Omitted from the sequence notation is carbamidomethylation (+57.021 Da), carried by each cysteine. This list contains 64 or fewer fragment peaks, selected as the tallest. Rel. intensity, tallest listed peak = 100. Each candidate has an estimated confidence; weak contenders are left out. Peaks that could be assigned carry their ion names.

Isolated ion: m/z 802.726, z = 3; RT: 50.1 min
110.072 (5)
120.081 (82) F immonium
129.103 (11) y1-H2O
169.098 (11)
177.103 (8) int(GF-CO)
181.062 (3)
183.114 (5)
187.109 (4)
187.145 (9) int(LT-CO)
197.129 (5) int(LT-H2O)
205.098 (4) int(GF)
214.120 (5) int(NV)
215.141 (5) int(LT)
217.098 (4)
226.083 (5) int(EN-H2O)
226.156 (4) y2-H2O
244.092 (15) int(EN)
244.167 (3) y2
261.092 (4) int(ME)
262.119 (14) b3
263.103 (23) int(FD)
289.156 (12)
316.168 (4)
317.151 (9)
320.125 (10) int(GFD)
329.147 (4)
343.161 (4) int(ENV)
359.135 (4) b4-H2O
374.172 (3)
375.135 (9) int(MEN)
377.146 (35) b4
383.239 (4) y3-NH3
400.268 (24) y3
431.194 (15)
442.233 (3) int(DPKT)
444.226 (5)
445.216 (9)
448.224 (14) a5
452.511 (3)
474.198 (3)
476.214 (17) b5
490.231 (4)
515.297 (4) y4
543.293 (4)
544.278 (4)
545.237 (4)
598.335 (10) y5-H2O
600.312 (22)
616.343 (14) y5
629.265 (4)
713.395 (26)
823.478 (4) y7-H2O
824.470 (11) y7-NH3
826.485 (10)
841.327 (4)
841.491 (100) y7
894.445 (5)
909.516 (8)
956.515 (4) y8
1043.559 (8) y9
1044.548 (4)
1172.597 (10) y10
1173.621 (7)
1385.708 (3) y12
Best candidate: GGFDVLTAMENVESDPKTDRPK, 99%
Modified residues: none
Formula: C102H164N28O37S
Explained intensity: 71%
Bonds covered: 12 of 21
Protein: RING-type E3 ubiquitin-protein ligase PPIL2 (PPIL2, Q13356)
Organism: Homo sapiens
Observed mass: 2405.156 Da

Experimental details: Sample from Homo sapiens. The method of fragmentation was HCD.